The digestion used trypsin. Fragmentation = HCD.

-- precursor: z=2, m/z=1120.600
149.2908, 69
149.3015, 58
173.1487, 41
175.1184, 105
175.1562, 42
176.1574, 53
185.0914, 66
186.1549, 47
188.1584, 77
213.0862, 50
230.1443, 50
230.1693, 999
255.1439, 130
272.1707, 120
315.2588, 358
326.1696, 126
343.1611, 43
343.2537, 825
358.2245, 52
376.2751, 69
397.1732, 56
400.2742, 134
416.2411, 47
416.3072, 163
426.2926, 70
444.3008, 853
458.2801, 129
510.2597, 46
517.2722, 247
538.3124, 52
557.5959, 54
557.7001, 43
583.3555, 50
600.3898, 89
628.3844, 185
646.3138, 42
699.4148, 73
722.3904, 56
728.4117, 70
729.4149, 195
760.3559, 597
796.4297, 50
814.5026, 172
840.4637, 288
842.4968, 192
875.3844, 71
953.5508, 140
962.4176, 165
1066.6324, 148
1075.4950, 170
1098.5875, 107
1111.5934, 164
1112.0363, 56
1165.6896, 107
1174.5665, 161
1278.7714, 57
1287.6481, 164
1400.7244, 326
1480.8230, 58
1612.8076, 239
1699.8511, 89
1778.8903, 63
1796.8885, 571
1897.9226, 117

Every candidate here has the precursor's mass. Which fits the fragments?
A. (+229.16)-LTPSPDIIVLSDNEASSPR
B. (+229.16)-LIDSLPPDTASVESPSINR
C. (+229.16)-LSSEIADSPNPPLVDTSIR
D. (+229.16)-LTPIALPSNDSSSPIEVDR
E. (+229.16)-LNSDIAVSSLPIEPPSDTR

A = (+229.16)-LTPSPDIIVLSDNEASSPR.

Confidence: 0.99
Peaks accounted for: 175.1184 (y1), 185.0914 (internal-PS), 213.0862 (internal-PD), 230.1693 (intact tag), 255.1439 (y2-17), 272.1707 (y2), 315.2588 (a1), 326.1696 (internal-PDI), 343.1611 (internal-ASSP), 343.2537 (b1), 397.1732 (internal-PSPD), 416.3072 (a2), 426.2926 (b2-18), 444.3008 (b2), 517.2722 (y5), 600.3898 (a4), 628.3844 (b4), 646.3138 (y6), 760.3559 (y7), 840.4637 (b6), 875.3844 (y8), 953.5508 (b7), 962.4176 (y9), 1066.6324 (b8), 1075.4950 (y10), 1111.5934 (parent-18^2), 1165.6896 (b9), 1174.5665 (y11), 1278.7714 (b10), 1287.6481 (y12), 1400.7244 (y13), 1480.8230 (b12), 1612.8076 (y15), 1699.8511 (y16), 1778.8903 (y17-18), 1796.8885 (y17), 1897.9226 (y18)